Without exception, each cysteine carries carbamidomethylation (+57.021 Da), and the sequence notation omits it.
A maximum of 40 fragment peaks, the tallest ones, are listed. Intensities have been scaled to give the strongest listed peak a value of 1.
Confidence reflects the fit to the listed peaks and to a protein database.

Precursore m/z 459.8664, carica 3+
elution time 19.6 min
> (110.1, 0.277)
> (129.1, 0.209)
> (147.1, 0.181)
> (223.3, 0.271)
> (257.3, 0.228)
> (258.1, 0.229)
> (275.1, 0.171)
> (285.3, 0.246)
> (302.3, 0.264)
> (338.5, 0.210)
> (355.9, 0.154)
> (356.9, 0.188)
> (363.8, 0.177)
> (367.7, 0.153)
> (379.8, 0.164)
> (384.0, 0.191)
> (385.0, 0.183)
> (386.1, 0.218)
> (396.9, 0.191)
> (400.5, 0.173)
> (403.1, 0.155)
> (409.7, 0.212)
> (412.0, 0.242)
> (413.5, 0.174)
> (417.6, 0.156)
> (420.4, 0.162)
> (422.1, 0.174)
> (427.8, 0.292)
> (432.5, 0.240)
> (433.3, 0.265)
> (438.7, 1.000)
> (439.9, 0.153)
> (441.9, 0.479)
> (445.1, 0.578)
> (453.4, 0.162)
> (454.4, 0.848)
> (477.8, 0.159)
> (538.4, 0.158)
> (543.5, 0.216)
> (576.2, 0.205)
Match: RQCMQDM(+15.99)HQK
Estimated confidence: possible, 60%
Also possible: RQCM(+15.99)QDMHQK, unlikely, 35%
Same sequence; the site is what is uncertain.
Protein: Phosducin (Pdc, Q9QW08) | Location: 93-102
Labelled peaks for the leading candidate:
ion	m/z
imm. H	110.1
a(1) or y(1)-H2O	129.1
y(1)	147.1
b(3)(2+)	223.3
y(2)	275.1
y(3)	412.0
b(3)	445.1
b(4)	576.2

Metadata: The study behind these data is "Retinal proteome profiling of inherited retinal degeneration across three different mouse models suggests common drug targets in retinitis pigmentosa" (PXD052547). Material from Mus musculus was analysed. Recorded for this sample: material: retina; genotype: RhoP23H/WT heterozygous; health: retinitis pigmentosa model (autosomal dominant). Protease for the digest: trypsin. MS/MS on Orbitrap Fusion Lumos, fragmentation by HCD. Expect fragment mass errors of up to 0.5 m/z.